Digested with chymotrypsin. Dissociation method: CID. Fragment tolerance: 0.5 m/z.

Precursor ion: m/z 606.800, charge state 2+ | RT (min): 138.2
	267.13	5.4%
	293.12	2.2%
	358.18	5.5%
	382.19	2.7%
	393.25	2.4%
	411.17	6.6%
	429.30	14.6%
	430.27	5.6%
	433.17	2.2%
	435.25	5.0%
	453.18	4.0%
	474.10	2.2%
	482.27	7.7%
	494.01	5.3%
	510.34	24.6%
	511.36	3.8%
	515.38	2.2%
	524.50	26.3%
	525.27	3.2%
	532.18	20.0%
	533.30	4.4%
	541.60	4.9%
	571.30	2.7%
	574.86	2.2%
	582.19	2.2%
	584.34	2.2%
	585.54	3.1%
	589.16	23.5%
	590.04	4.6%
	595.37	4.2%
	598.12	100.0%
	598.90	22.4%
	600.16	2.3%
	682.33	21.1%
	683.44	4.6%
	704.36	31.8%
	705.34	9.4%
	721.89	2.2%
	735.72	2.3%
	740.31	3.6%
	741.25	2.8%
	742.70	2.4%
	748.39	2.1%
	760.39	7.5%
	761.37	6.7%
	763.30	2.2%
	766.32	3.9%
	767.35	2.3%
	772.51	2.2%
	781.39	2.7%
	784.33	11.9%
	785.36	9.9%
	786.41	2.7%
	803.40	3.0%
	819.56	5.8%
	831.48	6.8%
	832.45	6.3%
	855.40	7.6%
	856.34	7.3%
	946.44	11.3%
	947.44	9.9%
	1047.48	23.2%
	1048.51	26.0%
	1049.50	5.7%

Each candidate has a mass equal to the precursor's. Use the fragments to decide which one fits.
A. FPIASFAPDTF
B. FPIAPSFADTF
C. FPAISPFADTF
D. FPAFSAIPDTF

B: FPIAPSFADTF.

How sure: very strong, 99%
Identified fragments: 267.13 -> y2+ | 382.19 -> y3+ | 453.18 -> y4+ | 600.16 -> y5+ | 784.33 -> y7+ | 855.40 -> y8+ | 358.18 -> b3+ | 429.30 -> b4+ | 760.39 -> b7+ | 831.48 -> b8+ | 946.44 -> b9+ | 1047.48 -> b10+ | 435.25 -> y4-H2O+ | 582.19 -> y5-H2O+ | 766.32 -> y7-H2O+ | 411.17 -> b4-H2O+ | 595.37 -> b6-H2O+ | 803.40 -> a8+ | 598.12 -> parent-H2O++ | 430.27 -> b4+ isotope | 767.35 -> y7-H2O+ isotope